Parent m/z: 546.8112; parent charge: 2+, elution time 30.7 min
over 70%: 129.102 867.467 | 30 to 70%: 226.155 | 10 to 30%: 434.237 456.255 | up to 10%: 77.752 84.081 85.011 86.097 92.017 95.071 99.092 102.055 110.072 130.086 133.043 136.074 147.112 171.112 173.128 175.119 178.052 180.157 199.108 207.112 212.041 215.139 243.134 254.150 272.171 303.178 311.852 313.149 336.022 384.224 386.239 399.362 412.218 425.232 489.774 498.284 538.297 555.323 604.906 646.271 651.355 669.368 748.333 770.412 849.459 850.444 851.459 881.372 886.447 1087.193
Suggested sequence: PKPTNVPSPR (confidence 99%)
Mods: none | Matched intensity: 58% | Bonds covered: 8 of 9 | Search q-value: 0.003 | Taxon: Drosophila melanogaster
Explained peaks: imm(K-NH3) = 84.08; internal PT-CO = 171.11; y(1)+ = 175.12; internal PT = 199.11; b(2)+ = 226.16; y(2)+ = 272.17; internal PTN = 313.15; internal PTNV = 412.22; y(8)-H2O++ = 425.23; y(8)++ = 434.24; y(4)+ = 456.26; y(9)-NH3++ = 489.77; y(9)++ = 498.28; b(5)+ = 538.30; y(5)+ = 555.32; y(6)-H2O+ = 651.36; y(6)+ = 669.37; y(7)+ = 770.41; y(8)-H2O+ = 849.46; y(8)-NH3+ = 850.44; y(8)+ = 867.47

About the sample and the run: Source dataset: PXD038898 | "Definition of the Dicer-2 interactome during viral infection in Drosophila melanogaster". Sample organism: Drosophila melanogaster. Experimental condition: material: whole adult flies; extract: anti-GFP immunoprecipitate. The sample was digested using trypsin. MS/MS acquired on Q Exactive.